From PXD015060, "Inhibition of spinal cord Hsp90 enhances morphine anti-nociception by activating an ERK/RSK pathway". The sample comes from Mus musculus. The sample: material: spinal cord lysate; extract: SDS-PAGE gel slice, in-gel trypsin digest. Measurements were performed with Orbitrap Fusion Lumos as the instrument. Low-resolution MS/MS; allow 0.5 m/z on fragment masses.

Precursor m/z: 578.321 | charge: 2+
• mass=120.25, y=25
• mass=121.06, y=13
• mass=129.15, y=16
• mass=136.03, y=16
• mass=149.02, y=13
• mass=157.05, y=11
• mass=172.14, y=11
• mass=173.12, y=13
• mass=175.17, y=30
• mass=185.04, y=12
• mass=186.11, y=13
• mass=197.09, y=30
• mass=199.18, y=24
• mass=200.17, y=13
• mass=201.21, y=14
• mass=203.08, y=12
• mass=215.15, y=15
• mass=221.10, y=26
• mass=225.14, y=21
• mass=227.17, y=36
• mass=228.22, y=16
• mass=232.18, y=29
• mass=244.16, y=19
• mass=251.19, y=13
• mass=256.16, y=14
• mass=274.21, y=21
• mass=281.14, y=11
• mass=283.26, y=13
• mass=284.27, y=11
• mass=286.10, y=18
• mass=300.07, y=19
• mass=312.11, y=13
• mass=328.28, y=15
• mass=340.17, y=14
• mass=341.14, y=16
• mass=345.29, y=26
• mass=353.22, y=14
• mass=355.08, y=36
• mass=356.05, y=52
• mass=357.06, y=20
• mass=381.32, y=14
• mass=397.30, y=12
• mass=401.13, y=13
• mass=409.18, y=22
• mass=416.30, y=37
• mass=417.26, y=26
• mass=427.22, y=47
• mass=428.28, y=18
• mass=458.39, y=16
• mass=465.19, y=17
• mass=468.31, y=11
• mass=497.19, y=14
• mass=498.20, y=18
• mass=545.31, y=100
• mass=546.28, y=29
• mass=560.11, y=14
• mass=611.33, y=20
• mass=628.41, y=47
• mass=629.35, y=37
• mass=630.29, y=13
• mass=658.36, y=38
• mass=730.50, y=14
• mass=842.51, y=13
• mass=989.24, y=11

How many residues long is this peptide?
Length: 11 residues.

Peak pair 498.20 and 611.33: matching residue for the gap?
Peak-to-peak difference 113.13; matches leucine or isoleucine (L/I), residue mass 113.08.

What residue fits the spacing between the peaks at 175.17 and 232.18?
With a residue mass of 57.02, glycine (G) matches the gap of 57.01.

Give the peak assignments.
175.17 y1 +R
232.18 y2 +G
345.29 y3 +I
458.39 y4 +I
545.31 y5 +S
658.36 y6 +I
225.14 b2 +(-nh3)-QL
312.11 b3 +S
427.22 b4 +D
498.20 b5 +A
611.33 b6 +I
215.15 y2-NH3
409.18 b4-H2O
197.09 a2
428.28 b4 iso1
546.28 y5 iso1

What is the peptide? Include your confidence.
(-nh3)-QLSDAISIIGR (confident)

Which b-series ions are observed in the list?
b2, b3, b4, b5 and b6.

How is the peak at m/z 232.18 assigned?
m/z 232.18 is identified as y2, representing the last 2 residues (GR), charge 1+.